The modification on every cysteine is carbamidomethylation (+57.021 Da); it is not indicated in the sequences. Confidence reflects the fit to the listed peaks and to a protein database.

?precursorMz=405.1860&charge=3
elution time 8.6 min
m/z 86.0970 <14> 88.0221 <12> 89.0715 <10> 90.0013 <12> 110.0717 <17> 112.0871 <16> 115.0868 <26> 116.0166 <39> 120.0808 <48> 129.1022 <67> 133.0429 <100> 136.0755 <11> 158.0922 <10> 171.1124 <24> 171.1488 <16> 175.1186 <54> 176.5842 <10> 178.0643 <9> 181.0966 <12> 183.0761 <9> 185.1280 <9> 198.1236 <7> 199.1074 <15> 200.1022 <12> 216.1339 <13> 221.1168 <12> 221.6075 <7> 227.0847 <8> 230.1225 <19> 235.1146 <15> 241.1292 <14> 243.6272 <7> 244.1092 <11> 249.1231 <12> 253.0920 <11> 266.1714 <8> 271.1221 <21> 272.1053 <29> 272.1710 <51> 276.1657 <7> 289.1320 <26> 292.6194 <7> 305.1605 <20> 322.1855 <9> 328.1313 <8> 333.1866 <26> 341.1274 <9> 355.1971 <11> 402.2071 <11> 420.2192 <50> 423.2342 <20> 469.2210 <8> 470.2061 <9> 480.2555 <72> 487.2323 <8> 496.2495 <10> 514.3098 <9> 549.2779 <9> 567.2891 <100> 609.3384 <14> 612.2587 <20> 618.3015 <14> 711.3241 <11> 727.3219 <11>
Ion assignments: 322.19: y2 +RF, 423.23: y3 +T, 480.26: y4 +G, 567.29: y5 +S, 727.32: y6 +C, 289.13: b2 +CK, 487.23: b4 +PT, 305.16: y2-NH3, 549.28: y5-H2O, 271.12: b2-H2O, 272.11: b2-NH3, 469.22: b4-H2O, 470.21: b4-NH3, 235.11: b4-H2O²⁺, 133.04: a1, 402.21: int. SGTR, 112.09: Imm-R-NH3, 120.08: Imm-F
Best match: CKPTCSGTRF
Match confidence: 98%
Theoretical neutral mass: 1212.5380 Da
Matched intensity: 41%
Protein: Uromodulin (UMOD, P07911)
Residues: 578-587
Observed mass: 1212.536 Da
Termini: one end was not made by the enzyme

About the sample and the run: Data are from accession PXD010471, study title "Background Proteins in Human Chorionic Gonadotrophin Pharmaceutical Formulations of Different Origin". The sample analysed here came from Homo sapiens. Peptides were generated by digestion with trypsin. MS/MS on Q Exactive, fragmentation by HCD.